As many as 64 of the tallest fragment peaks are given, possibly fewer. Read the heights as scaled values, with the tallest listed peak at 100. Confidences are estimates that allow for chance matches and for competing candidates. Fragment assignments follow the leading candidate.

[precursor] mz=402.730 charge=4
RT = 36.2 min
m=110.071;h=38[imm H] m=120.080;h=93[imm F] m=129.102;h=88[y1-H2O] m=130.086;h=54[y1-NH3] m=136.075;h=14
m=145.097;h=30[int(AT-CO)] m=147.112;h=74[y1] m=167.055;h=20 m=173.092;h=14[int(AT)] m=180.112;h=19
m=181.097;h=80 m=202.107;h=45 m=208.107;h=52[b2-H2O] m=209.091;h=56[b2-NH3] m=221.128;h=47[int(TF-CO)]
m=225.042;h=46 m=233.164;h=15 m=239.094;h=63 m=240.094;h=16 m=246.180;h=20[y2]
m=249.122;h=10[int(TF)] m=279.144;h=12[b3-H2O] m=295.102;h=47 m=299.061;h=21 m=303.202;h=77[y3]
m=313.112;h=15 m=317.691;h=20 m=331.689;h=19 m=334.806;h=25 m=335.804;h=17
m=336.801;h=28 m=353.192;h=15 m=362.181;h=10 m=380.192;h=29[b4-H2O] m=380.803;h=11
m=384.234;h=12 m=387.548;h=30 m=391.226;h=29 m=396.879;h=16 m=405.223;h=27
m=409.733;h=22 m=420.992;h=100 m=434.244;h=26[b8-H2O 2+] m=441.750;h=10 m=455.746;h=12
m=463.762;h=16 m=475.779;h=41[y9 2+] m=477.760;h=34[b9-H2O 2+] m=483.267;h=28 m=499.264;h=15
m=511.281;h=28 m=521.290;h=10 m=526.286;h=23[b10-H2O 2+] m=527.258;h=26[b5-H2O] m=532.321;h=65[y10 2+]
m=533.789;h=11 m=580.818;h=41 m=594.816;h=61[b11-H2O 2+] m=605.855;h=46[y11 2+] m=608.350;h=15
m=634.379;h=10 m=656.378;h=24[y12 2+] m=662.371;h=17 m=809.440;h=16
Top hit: QPATFLARSPHVGVK
Certainty: secure
Modifications: none
Chemical formula: C73H118N22O19
Theoretical neutral mass: 1606.8944 Da
Protein's organism: Homo sapiens
Measured neutral mass: 1606.891 Da
Order not fixed by the main ion series: Q1-A3, A7-V12

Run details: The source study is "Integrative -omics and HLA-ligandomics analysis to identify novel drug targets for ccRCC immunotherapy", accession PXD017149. Taxonomy: Homo sapiens. Conditions of this sample: material: tumor tissue; clinical group: clear cell renal cell carcinoma; extract: HLA class II peptides (Tü39 and L243 immunoprecipitation). Protease treatment was omitted before the peptides were measured. Spectra were recorded on LTQ Orbitrap using HCD fragmentation.